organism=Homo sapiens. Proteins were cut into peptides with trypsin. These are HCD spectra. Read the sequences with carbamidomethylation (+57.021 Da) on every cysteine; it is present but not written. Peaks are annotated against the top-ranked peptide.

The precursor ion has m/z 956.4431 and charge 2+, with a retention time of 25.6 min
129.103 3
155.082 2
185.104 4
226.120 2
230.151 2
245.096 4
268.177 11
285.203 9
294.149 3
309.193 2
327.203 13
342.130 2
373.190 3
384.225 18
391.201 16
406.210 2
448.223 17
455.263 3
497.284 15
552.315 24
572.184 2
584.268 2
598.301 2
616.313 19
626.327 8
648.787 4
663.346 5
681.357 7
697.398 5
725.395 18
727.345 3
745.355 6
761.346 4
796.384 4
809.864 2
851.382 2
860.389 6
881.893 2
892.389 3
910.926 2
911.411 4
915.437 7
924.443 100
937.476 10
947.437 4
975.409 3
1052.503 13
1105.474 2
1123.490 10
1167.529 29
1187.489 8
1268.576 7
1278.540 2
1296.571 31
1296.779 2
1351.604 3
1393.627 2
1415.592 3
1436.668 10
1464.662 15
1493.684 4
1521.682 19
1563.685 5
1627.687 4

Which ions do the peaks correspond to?
294.149 y2 +M(ox)K, 391.201 y3 +P, 448.223 y4 +G, 616.313 y6 +PA, 745.355 y7 +E, 860.389 y8 +D, 975.409 y9 +D, 1187.489 y11 +PD, 1415.592 y13 +EV, 1627.687 y15 +PD, 892.389 y16^2+ +R, 285.203 b2 +KR, 497.284 b4 +PD, 626.327 b5 +E, 725.395 b6 +V, 937.476 b8 +PD, 1052.503 b9 +D, 1167.529 b10 +D, 584.268 b10^2+, 1296.571 b11 +E, 648.787 b11^2+, 1393.627 b12 +P, 1464.662 b13 +A, 1521.682 b14 +G, 761.346 b14^2+, 809.864 b15^2+ +P, 129.103 y1-H2O, 230.151 y2-CH4SO, 327.203 y3-CH4SO, 373.190 y3-H2O, 384.225 y4-CH4SO, 455.263 y5-CH4SO, 552.315 y6-CH4SO, 681.357 y7-CH4SO, 727.345 y7-H2O, 796.384 y8-CH4SO, 911.411 y9-CH4SO, 1123.490 y11-CH4SO, 1351.604 y13-CH4SO, 1563.685 y15-CH4SO, 268.177 b2-NH3, 697.398 a6, 1268.576 a11, 1436.668 a13, 1493.684 a14, 924.443 parent-CH4SO^2+, 947.437 parent-H2O^2+, 155.082 internal GP, 226.120 internal PAG, 245.096 internal PM(ox), 342.130 internal PDE, 572.184 internal PDDDE

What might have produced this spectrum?
KRPDEVPDDDEPAGPM(ox)K
Estimated confidence: 0.99

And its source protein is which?
Neuroplastin (NPTN, Q9Y639), residues 364 to 380.

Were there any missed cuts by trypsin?
1 in total, after K1.

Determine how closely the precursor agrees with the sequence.
Calculation gives m/z 956.4413, hence an error of +1.9 ppm.